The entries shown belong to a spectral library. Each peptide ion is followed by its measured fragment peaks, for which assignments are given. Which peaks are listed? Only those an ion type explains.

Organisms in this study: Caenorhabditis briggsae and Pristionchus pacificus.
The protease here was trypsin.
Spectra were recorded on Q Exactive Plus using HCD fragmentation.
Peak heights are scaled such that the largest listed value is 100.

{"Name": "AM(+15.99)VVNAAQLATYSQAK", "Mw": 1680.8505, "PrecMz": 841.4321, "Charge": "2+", "x": [129.102,155.082,186.088,218.149,219.080,290.154,318.149,346.213,389.222,417.215,433.242,514.234,531.258,585.273,596.304,602.298,656.311,697.351,768.387,832.426,881.480,914.490,992.499,1009.536,1080.568,1151.608,1265.652,1364.722,1463.789], "ab": [6,8,5,6,100,11,86,7,18,22,20,10,7,8,19,14,6,22,37,10,29,6,11,25,62,30,91,39,19], "annotation": ["y1-H2O","b2-CH4SO","NA internal","y2","b2","a3","b3","y3","a4","b4","y4","b5-NH3","b5","b6-NH3","y5","b6","b7-NH3","y6","y7","prec-H2O++","y8","b9","y9-NH3","y9","y10","y11","y12","y13","y14"]}
Assignment confidence: near certain, 99%

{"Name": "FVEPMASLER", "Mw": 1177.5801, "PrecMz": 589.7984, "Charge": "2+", "x": [84.045,86.097,102.055,120.081,173.129,175.119,201.124,219.149,247.144,376.186,402.208,504.280,575.313,706.350,803.408,932.453], "ab": [12,100,14,66,14,18,14,99,63,11,28,17,15,11,78,44], "annotation": ["E-H2O immonium","L/I immonium","E immonium","F immonium","SL-CO internal","y1","SL internal","a2","b2","b3","y7++","y4","y5","y6","y7","y8"]}
Assignment confidence: near certain, 99%